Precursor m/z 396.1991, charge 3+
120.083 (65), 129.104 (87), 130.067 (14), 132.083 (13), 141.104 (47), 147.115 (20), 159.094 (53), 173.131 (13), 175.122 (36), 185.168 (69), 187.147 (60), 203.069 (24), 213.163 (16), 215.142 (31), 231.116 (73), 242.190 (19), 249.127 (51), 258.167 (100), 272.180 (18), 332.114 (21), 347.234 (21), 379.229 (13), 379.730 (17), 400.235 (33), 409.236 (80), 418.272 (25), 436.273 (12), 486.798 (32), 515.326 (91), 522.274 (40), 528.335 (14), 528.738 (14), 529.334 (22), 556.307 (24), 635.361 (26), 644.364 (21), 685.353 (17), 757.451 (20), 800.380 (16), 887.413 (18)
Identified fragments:
y1 +R	175.122
y3 +PH	409.236
y4 +F	556.307
y5 +E	685.353
y6 +D	800.380
y7 +S	887.413
y8-NH3(2+)	528.738
a2	272.180
int(SDE)	332.114
imm(F)	120.083
imm(W)	159.094
Best match: IWSDEFPHR
Certainty: secure, 99%
Modifications: none
Chemical formula: C55H75N15O15
Theoretical neutral mass: 1185.5567 Da
Explained intensity: 26%
Bond coverage: 6 of 8
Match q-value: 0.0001
Source protein: MarR family transcriptional regulator (BTBSAS_100013, A0A1D2L726)
Residues: 22-30
Species: Brochothrix thermosphacta
Precursor neutral mass: 1185.575 Da

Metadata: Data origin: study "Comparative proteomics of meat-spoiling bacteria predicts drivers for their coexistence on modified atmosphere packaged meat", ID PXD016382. Digestion of the proteins employed trypsin. Precursors were fragmented using HCD; instrument: Q Exactive HF-X.